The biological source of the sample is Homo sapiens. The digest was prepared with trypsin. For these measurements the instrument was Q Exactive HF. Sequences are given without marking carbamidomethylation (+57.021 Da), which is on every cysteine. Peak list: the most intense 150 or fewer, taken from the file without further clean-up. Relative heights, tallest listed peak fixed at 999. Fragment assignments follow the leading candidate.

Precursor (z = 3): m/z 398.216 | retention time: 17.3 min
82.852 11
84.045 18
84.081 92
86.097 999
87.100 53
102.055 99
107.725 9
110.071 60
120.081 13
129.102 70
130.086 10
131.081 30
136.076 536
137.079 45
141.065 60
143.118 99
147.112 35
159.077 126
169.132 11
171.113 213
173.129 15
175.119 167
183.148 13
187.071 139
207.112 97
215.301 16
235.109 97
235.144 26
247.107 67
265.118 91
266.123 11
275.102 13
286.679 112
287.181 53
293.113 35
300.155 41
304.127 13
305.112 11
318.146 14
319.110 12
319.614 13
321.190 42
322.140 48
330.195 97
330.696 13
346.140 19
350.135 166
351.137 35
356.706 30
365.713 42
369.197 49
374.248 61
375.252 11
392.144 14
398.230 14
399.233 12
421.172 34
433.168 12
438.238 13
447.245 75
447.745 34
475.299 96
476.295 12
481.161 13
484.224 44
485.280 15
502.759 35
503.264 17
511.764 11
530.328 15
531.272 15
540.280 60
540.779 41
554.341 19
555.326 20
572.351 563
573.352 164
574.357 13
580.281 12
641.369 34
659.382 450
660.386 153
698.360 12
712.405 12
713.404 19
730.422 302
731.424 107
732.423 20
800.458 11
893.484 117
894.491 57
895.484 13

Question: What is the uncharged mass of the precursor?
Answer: The calculation (m/z − 1.00728) × 3 returns 1191.626 Da.

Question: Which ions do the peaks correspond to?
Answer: 84.08 is immonium K-NH3, 86.10 is immonium L/I, 87.10 is immonium L/I isotope, 131.08 is AS-CO internal, 136.08 is immonium Y, 137.08 is immonium Y isotope, 141.07 is AS-H2O internal, 143.12 is a2, 159.08 is AS internal, 171.11 is b2, 175.12 is y1, 187.07 is GQ[Deamidated] internal, 207.11 is YA-CO internal, 235.11 is YA internal, 265.12 is Q[Deamidated]Y-CO internal, 266.12 is Q[Deamidated]Y-CO internal isotope, 286.68 is y5++, 287.18 is y5++ isotope, 293.11 is Q[Deamidated]Y internal, 300.16 is b3, 304.13 is YAS-H2O internal, 321.19 is y6-H2O++, 322.14 is YAS internal, 330.20 is y6++, 330.70 is y6++ isotope, 350.14 is GQ[Deamidated]Y internal, 351.14 is GQ[Deamidated]Y internal isotope, 356.71 is y7-H2O++, 365.71 is y7++, 374.25 is y3, 375.25 is y3 isotope, 421.17 is GQ[Deamidated]YA internal, 438.24 is y8-H2O++, 447.25 is y8++, 447.75 is y8++ isotope, 475.30 is y4, 502.76 is y9-H2O++, 503.26 is y9-H2O++ isotope, 511.76 is y9++, 531.27 is y10-H2O++, 540.28 is y10++, 540.78 is y10++ isotope, 554.34 is y5-H2O, 555.33 is y5-NH3, 572.35 is y5, 573.35 is y5 isotope, 574.36 is y5 2nd isotope, 641.37 is y6-H2O, 659.38 is y6, 660.39 is y6 isotope, 712.41 is y7-H2O, 730.42 is y7, 731.42 is y7 isotope, 732.42 is y7 2nd isotope, 893.48 is y8, 894.49 is y8 isotope

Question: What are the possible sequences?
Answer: LGQ[Deamidated]YASPTAKR
Probability correct: 99%
Competing matches: -

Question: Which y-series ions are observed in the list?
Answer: y1, y3, y4, y5, y6, y7, y8, y9 and y10.